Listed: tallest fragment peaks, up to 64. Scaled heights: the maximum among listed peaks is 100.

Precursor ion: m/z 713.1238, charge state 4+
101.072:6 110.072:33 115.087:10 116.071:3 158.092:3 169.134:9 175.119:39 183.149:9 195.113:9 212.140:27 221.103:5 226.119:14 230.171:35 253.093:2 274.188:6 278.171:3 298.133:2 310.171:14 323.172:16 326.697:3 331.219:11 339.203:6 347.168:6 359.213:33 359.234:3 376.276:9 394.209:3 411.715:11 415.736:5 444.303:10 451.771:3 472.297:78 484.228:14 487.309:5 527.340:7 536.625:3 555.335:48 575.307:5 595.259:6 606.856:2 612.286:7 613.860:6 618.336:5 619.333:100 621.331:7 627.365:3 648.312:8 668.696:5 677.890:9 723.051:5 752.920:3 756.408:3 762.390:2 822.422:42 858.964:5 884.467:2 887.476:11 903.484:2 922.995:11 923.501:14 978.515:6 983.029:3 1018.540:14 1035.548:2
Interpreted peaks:
m/z 101.072: Imm-Q
m/z 110.072: Imm-H
m/z 158.092: y1-NH3
m/z 175.119: y1
m/z 195.113: PP internal
m/z 226.119: PQ internal
m/z 230.171: intact tag
m/z 298.133: y5-NH3++
m/z 323.172: PPQ internal
m/z 331.219: a1
m/z 339.203: PLQ internal
m/z 347.168: y3
m/z 359.213: b1
m/z 394.209: PPQA internal
m/z 411.715: y7++
m/z 444.303: a2
m/z 472.297: b2
m/z 484.228: y4
m/z 487.309: EK[TMT6plex] internal
m/z 555.335: b3-CH4SO
m/z 595.259: y5-NH3
m/z 612.286: y5
m/z 619.333: b3
m/z 648.312: PLQHGD internal
m/z 752.920: y11++
m/z 822.422: y7
m/z 903.484: y8-H2O
m/z 1018.540: y9
Putative peptide: [TMT6plex]-ELM[Oxidation]PPQAGM[Oxidation]EK[TMT6plex]EPVPLQHGDR
Confidence: 99%
Modified residues: a TMT 6/10/11-plex tag on the N-terminus, oxidation on M3, oxidation on M9 and a TMT 6/10/11-plex tag on K11
Calculated monoisotopic mass: 2848.4617 Da
Error: +1.5 ppm
Bond coverage: 10 of 20
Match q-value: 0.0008
Neutral mass: 2848.466 Da

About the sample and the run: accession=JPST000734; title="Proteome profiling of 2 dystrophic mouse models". This one is from Mus musculus. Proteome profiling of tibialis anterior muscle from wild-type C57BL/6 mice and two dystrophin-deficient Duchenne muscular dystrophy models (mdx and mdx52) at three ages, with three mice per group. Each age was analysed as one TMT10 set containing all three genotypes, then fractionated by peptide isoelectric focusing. Sample details: strain: C57BL/6 background; material: tibialis anterior muscle; health: mixed: healthy and Duchenne muscular dystrophy models; time: 16 weeks of age; multiplexed genotypes: wild type, mdx, mdx52 (3 mice each); fraction: IEF fraction 69. The digest was prepared with trypsin. For these measurements the instrument was Q Exactive and fragmentation was done by HCD.